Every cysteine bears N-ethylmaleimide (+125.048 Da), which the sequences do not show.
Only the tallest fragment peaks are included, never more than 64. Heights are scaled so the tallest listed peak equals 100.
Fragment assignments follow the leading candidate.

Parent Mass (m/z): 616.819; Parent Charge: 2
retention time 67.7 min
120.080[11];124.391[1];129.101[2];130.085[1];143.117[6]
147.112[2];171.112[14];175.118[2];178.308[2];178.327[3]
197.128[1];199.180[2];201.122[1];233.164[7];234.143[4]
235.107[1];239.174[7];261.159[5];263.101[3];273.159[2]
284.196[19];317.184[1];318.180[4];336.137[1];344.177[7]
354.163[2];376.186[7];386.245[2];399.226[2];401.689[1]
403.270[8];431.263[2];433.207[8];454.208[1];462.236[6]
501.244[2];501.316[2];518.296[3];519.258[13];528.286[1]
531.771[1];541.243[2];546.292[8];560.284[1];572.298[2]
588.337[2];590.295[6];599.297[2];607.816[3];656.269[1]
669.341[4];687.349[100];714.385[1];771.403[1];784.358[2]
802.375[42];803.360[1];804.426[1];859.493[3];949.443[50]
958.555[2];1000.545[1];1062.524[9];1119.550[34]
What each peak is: F immonium (120.080) | y1-H2O (129.101) | y1-NH3 (130.085) | a2 (143.117) | y1 (147.112) | b2 (171.112) | internal LF-CO (233.164) | y2 (234.143) | internal FD-CO (235.107) | internal LF (261.159) | internal FD (263.101) | b3 (284.196) | internal GLF (318.180) | y7++ (344.177) | internal LFD (376.186) | y8++ (401.689) | a4 (403.270) | b4 (431.263) | internal GLFD (433.207) | internal PAGPM (454.208) | y4 (462.236) | y5-H2O (501.244) | a5 (518.296) | y5 (519.258) | b5-H2O (528.286) | y10++ (531.771) | internal PAGPMS (541.243) | b5 (546.292) | y11++ (560.284) | y6 (590.295) | parent-H2O++ (607.816) | y7-H2O (669.341) | y7 (687.349) | b7 (714.385) | b8 (771.403) | y8-H2O (784.358) | y8 (802.375) | y9 (949.443) | y10 (1062.524) | y11 (1119.550)
Ranked matches:
1) IGLFDPAGPMSK: 99%
Bond coverage: 10 of 11

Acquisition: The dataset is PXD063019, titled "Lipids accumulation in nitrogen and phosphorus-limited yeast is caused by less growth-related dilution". Organisms in this study: Yarrowia lipolytica and Rhodotorula toruloides. Recorded for this sample: strain: IFO0880; material: cells; method: label-free data-dependent acquisition, Orbitrap Fusion Lumos. Protein digestion was performed with trypsin. Method used for fragmentation: HCD.